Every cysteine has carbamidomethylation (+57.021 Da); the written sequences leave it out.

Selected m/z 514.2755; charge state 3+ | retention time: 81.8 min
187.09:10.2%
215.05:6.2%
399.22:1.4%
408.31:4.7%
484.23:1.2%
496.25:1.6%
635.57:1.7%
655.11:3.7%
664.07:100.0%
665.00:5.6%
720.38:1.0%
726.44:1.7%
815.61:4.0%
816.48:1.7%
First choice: TLGGFHIPETALER, probability 0.90
Modifications: none | Chemical formula: C69H109N19O21 | Error: +0.1 ppm | Bonds covered: 2 of 13 | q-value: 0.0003 | Order not shown by the fragments: T1-L2, G3-I7, P8-R14
Peak identities: 664.07 (y12(2+)) | 187.09 (a2) | 215.05 (b2) | 408.31 (y7(2+)) | 815.61 (y7) | 655.11 (y12-H2O(2+)) | 816.48 (y7 M+1) | 726.44 (b7)

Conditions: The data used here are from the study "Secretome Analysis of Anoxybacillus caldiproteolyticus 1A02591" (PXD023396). The sample material stems from Thermaerobacillus caldiproteolyticus. Culture supernatant after 12 h at 55°C in casein medium; proteins precipitated with TCA/acetone, denatured in guanidine-HCl, reduced, alkylated, trypsin digested, ZipTip C18 desalted; LC-MS/MS on LTQ Orbitrap Elite. Recorded for this sample: strain: 1A02591; material: culture supernatant (secretome); medium: casein medium (0.3% casein, 0.2% yeast extract, artificial seawater, pH 7.5); time: 12 h growth at 55°C; extract: TCA/acetone precipitated proteins, trypsin digest; genome: JAEILW000000000. enzyme=trypsin. These are CID spectra acquired on LTQ Orbitrap Elite. Fragment m/z values are accurate only to about 0.5.